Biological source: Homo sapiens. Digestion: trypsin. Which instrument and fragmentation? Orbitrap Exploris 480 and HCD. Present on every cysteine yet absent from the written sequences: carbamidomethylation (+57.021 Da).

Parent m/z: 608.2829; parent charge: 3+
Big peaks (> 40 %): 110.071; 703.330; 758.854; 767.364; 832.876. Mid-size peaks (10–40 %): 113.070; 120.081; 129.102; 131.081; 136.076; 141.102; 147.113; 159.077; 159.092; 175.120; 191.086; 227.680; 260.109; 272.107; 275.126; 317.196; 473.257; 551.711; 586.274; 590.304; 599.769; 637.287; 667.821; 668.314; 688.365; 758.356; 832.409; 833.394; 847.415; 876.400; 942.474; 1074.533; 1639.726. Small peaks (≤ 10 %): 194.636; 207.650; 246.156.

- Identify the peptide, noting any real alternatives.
  ASMQAEMELKEEEAAR
Estimated probability: 0.99

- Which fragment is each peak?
  175.120 y_1 | 246.156 y_2 | 317.196 y_3 | 832.409 y_7 | 473.257 y_8²⁺ | 1074.533 y_9 | 667.821 y_11²⁺ | 703.330 y_12²⁺ | 767.364 y_13²⁺ | 832.876 y_14²⁺ | 876.400 y_15²⁺ | 159.077 b_2 | 758.356 y_13-H2O²⁺ | 758.854 y_13-NH3²⁺ | 272.107 b_3-H2O | 131.081 a_2

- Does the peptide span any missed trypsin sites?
  The sequence shows 1: after K10.

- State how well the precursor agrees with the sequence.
  Calculation gives m/z 608.2818, hence an error of +1.7 ppm.